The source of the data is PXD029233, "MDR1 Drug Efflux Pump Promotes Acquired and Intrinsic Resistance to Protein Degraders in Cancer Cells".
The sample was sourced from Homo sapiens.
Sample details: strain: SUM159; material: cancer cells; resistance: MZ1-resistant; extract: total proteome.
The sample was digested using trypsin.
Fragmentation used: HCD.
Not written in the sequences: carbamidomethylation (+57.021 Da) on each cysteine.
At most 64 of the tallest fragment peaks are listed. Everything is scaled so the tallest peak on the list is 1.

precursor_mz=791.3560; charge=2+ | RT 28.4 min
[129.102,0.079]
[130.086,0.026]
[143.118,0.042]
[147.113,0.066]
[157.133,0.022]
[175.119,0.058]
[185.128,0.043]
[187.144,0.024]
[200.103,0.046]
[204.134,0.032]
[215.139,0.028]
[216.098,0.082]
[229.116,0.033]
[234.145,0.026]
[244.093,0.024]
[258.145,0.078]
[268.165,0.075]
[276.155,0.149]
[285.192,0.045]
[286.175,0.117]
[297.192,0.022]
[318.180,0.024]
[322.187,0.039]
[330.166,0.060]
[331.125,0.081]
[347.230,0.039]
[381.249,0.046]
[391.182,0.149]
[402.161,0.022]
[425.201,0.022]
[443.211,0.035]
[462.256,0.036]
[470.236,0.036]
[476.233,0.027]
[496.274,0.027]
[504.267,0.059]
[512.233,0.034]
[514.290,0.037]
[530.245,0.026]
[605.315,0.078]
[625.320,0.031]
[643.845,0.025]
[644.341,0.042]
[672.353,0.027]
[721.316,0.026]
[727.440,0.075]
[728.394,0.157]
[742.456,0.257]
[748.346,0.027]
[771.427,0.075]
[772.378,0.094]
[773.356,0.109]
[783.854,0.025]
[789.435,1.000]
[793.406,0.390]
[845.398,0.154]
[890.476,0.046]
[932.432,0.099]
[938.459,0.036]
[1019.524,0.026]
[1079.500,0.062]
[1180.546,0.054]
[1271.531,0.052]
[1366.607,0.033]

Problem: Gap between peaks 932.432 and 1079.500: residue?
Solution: Difference 147.068, in line with phenylalanine (F) (residue mass 147.068).

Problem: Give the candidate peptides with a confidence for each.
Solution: SQDATFSPGSEQAEK
Confidence in the match: 0.99

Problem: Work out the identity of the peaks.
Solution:
- 147.113: y1
- 276.155: y2
- 748.346: y7
- 845.398: y8
- 932.432: y9
- 1079.500: y10
- 1180.546: y11
- 1366.607: y13
- 216.098: b2
- 331.125: b3
- 402.161: b4
- 129.102: y1-H2O
- 130.086: y1-NH3
- 258.145: y2-H2O
- 330.166: y3-NH3

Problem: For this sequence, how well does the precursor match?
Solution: A theoretical m/z of 791.3550 puts the error at +1.3 ppm.

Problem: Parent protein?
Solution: Zinc finger C3HC-type protein 1 (ZC3HC1, Q86WB0), residues 329 to 343.

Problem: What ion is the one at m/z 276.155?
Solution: The ion y2 gives the peak at m/z 276.155; it corresponds to the last 2 residues (EK), charge 1+.